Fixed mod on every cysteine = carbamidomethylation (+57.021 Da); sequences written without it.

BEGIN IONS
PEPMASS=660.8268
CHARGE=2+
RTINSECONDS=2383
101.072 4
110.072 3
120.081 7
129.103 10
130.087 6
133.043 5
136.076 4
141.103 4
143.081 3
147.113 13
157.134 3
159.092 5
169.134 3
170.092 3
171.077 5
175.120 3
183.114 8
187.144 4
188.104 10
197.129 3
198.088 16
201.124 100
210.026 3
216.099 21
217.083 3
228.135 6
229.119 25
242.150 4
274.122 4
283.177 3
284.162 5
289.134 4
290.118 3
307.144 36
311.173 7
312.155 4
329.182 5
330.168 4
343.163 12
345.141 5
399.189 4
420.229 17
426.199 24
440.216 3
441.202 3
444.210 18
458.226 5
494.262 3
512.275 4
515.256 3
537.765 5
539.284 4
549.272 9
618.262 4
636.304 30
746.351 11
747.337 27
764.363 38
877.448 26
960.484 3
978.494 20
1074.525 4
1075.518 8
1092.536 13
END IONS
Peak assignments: 147.113 y1 +K, 307.144 y2 +C, 420.229 y3 +L, 549.272 y4 +E, 636.304 y5 +S, 764.363 y6 +Q, 877.448 y7 +I, 978.494 y8 +T, 1092.536 y9 +N, 229.119 b2 +DL, 343.163 b3 +N, 444.210 b4 +T, 129.103 y1-H2O, 130.087 y1-NH3, 289.134 y2-H2O, 290.118 y2-NH3, 746.351 y6-H2O, 747.337 y6-NH3, 960.484 y8-H2O, 1074.525 y9-H2O, 1075.518 y9-NH3, 537.765 y9-H2O²⁺, 426.199 b4-H2O, 539.284 b5-H2O, 201.124 a2, 188.104 internal NT-CO, 198.088 internal NT-H2O, 216.099 internal NT, 217.083 internal SE, 228.135 internal LN, 242.150 internal IQ, 274.122 internal LC, 311.173 internal LNT-H2O, 312.155 internal SEL-H2O, 329.182 internal LNT, 330.168 internal SEL, 345.141 internal QSE, 458.226 internal IQSE, 101.072 Imm-Q, 133.043 Imm-C(cam)
Ranking:
1) DLNTIQSELCK (near certain, 99%)
Elemental formula: C54H93N15O21S
Calculated monoisotopic mass: 1319.6391 Da
Mass error: -0.1 ppm
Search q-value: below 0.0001
Taxon: Gibberella zeae
Precursor neutral mass: 1319.639 Da
Residues whose order the peaks leave open: D1-L2

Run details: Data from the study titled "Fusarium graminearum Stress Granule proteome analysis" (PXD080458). This one is from Fusarium graminearum. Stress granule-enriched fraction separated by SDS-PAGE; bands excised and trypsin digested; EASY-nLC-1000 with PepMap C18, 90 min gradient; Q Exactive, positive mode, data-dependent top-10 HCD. Proteolysis was carried out with trypsin. For these measurements the instrument was Q Exactive.